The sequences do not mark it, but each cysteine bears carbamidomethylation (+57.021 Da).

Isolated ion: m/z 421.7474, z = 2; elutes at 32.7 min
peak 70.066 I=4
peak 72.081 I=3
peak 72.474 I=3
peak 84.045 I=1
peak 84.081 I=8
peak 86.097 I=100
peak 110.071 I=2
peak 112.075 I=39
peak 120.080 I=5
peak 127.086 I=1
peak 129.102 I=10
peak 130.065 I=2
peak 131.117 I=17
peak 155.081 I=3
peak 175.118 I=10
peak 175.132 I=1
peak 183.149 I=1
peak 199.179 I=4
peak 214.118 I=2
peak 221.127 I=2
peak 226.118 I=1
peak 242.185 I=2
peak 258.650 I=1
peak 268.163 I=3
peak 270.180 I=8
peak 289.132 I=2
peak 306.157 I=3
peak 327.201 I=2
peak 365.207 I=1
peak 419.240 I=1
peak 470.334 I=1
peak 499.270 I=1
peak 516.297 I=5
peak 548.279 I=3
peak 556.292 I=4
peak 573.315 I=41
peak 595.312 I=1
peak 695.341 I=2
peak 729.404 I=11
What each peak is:
175.118 y1
306.157 y2
419.240 y3
516.297 y4
258.650 y4(2+)
573.315 y5
729.404 y6
365.207 y6(2+)
270.180 b2
327.201 b3
289.132 y2-17
499.270 y4-17
556.292 y5-17
242.185 a2
127.086 int GP-28
155.081 int GP
214.118 int K(+27.99)G
268.163 int GPL
70.066 imm. P
86.097 imm. L/I
Match: LK(+27.99)GPLMR (probable)
Modifications: formylation on K2
Mass error: -4.9 ppm
Intensity explained: 66%

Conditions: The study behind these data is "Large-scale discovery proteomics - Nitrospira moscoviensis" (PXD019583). Sample species: Nitrospira moscoviensis. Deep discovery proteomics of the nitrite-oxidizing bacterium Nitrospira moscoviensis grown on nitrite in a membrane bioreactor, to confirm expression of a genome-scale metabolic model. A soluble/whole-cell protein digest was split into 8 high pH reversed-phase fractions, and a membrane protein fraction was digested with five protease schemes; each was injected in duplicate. Sample details: run type: fraction series; strain: M-1; genome: NZ_CP011801.1; material: cells; medium: NOB mineral salts medium with nitrite; setting: membrane bioreactor, steady state; extract: soluble protein fraction, high pH reversed-phase fractionated; fraction: high pH fraction 6. The proteins had been digested by trypsin. The peptides were measured on Q Exactive.